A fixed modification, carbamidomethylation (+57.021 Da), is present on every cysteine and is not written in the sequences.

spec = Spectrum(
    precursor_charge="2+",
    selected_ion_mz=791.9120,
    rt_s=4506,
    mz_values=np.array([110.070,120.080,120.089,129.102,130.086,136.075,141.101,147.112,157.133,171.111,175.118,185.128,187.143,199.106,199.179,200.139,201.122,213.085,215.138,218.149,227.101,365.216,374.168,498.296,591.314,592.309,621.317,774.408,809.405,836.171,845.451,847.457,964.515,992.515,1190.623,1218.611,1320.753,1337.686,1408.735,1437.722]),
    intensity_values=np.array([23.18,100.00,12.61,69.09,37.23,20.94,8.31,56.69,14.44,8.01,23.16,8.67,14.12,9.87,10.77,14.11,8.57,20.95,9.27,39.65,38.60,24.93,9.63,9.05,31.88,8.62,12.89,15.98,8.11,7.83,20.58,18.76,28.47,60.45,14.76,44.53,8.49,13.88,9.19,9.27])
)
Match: LLDRFEAFPEFAK (confidence 99%)
Formula: C76H111N17O20
Monoisotopic mass: 1581.8191 Da
Precursor error: -6.1 ppm
Backbone bonds with an ion: 8 of 12
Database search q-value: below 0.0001
From protein: Glutamate--tRNA ligase (gltX, A0A0K2GIC9)
Location: 395-407
Peaks accounted for: 120.080 immonium F, 129.102 y1-H2O, 992.515 b8, 147.112 y1, 1218.611 b10, 218.149 y2, 227.101 internal-PE, 130.086 y1-NH3, 591.314 y5, 964.515 a8, 365.216 y3, 845.451 b7, 774.408 b6, 200.139 y2-H2O, 621.317 y10²⁺, 199.179 a2, 199.106 internal-PE-CO, 374.168 internal-FPE, 498.296 b4, 201.122 y2-NH3

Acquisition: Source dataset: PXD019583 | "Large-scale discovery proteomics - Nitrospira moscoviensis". The material is from Nitrospira moscoviensis. Conditions of this sample: run type: fraction series; strain: M-1; genome: NZ_CP011801.1; material: cells; medium: NOB mineral salts medium with nitrite; setting: membrane bioreactor, steady state; extract: soluble protein fraction, high pH reversed-phase fractionated; fraction: high pH fraction 6. Enzyme: trypsin. Tandem mass spectra were obtained on Q Exactive.